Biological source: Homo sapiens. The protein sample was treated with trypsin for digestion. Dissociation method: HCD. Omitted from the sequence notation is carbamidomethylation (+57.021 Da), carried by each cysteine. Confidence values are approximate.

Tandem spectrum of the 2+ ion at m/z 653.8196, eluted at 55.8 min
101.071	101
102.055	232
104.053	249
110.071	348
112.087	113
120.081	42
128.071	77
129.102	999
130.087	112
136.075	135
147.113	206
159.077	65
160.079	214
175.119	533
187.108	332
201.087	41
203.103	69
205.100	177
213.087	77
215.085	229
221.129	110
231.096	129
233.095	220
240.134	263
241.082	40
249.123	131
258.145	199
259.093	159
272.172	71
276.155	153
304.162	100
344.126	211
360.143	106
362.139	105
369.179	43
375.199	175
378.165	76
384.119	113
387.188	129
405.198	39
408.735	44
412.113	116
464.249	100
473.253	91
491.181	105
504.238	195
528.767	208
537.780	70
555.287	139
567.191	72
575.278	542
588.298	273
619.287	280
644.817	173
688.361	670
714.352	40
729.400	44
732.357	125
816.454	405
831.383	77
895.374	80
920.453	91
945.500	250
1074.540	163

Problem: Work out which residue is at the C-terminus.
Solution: R (arginine).

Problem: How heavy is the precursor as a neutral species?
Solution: 1305.625 Da; that is (m/z − 1.00728) times 2.

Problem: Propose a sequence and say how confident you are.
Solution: {"MTEEKLAEAER": 0.99}

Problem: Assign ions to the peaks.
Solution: [(688.361, "y6"), (575.278, "y5"), (175.119, "y1"), (816.454, "y7"), (588.298, "y10 2+"), (240.134, "int EK-H2O"), (945.500, "y8"), (104.053, "immonium M"), (102.055, "immonium E"), (215.085, "b2-H2O"), (233.095, "b2"), (344.126, "b3-H2O"), (528.767, "y9-H2O 2+"), (258.145, "int EK"), (504.238, "y4"), (205.100, "a2"), (375.199, "y3"), (644.817, "parent-H2O 2+"), (1074.540, "y9"), (259.093, "int EE"), (387.188, "int EEK"), (231.096, "int TE"), (732.357, "b6"), (112.087, "immonium R-NH3"), (360.143, "int TEE"), (362.139, "b3"), (491.181, "b4"), (464.249, "y8-H2O 2+"), (304.162, "y2"), (473.253, "y8 2+"), (213.087, "int TE-H2O"), (537.780, "y9 2+"), (203.103, "int TE-CO"), (408.735, "y7 2+"), (369.179, "int EEK-H2O"), (201.087, "int AE"), (714.352, "b6-H2O"), (241.082, "int EE-H2O")]

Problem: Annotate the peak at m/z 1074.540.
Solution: Identity of m/z 1074.540: y9 - the last 9 residues (EEKLAEAER), charge 1+.